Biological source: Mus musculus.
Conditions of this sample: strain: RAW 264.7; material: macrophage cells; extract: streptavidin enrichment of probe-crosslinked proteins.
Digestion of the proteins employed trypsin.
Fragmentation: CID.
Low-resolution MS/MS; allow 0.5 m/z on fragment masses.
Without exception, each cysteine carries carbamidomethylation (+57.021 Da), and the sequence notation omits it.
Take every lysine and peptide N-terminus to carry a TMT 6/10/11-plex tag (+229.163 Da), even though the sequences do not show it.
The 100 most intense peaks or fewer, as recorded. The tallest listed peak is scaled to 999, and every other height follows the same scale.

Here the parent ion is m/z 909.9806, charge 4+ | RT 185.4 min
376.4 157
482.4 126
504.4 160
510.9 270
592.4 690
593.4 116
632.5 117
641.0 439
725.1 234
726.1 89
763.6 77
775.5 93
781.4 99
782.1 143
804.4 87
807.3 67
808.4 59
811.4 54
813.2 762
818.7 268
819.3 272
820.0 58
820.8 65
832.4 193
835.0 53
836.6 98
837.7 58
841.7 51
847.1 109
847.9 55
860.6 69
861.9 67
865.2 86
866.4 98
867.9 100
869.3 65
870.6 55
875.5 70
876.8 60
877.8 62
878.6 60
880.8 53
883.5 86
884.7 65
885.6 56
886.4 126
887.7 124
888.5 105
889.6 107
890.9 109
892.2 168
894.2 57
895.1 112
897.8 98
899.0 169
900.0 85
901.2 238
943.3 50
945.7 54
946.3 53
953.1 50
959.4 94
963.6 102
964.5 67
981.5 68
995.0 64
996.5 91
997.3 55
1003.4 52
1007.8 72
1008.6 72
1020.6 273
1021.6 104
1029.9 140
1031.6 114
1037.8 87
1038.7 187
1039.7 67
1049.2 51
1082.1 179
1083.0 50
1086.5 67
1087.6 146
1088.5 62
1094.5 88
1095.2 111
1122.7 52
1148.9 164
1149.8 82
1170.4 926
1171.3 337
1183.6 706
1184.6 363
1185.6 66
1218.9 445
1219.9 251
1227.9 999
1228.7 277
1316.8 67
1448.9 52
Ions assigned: y1 (376.4); y2 (504.4); y3 (632.5); y4 (763.6); y10 (1448.9); y19 2+ (1227.9); b5 (775.5); b6 (832.4); b7 (963.6); b8 (1020.6); b9 (1183.6); b9 2+ (592.4); b12 2+ (782.1); y19-H2O 2+ (1218.9); y18 3+ or y11 2+ (781.4); y7-H2O or y27 3+ (1087.6); b7 13C (964.5); b8 13C (1021.6); b9 13C (1184.6)
Putative peptide: FDGILGMGYP[+15.9949]H[+15.9949]ISVNNVLPVFDNLMQQK [0.75]
Observed mass: 3635.893 Da